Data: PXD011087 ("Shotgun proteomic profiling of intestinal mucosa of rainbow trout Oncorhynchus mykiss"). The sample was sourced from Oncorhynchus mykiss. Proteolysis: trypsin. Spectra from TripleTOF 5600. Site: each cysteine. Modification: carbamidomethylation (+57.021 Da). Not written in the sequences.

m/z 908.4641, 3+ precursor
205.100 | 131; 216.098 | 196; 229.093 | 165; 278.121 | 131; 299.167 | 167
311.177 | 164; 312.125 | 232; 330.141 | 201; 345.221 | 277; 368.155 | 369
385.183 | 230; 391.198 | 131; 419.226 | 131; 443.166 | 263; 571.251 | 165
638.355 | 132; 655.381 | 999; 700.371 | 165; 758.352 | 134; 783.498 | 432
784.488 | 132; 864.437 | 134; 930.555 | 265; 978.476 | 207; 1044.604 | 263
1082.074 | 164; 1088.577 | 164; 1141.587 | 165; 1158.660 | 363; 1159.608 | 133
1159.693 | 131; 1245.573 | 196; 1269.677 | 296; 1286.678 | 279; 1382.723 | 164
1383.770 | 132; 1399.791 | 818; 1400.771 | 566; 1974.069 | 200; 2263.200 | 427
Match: GGNTMTGMALNYILQNNFKPNVGLR
Confidence in the match: 99%
PTMs: none | Elemental formula: C118H191N35O35S2 | Calculated mass: 2722.3683 Da | Share of listed intensity explained: 59% | Observed mass: 2722.370 Da | Stretches of unproven order: G1-N3, T6-M8, A9-I13, P20-V22, G23-R25
Ions assigned: 655.381 y6 | 1399.791 y12 | 783.498 y7 | 2263.200 y20 | 1158.660 y10 | 1269.677 y11-NH3 | 1286.678 y11 | 345.221 y3 | 930.555 y8 | 1044.604 y9 | 443.166 b5-H2O | 312.125 b4-H2O | 330.141 b4 | 1974.069 y17 | 216.098 internal-NT | 229.093 b3 | 638.355 y6-NH3 | 391.198 internal-LNY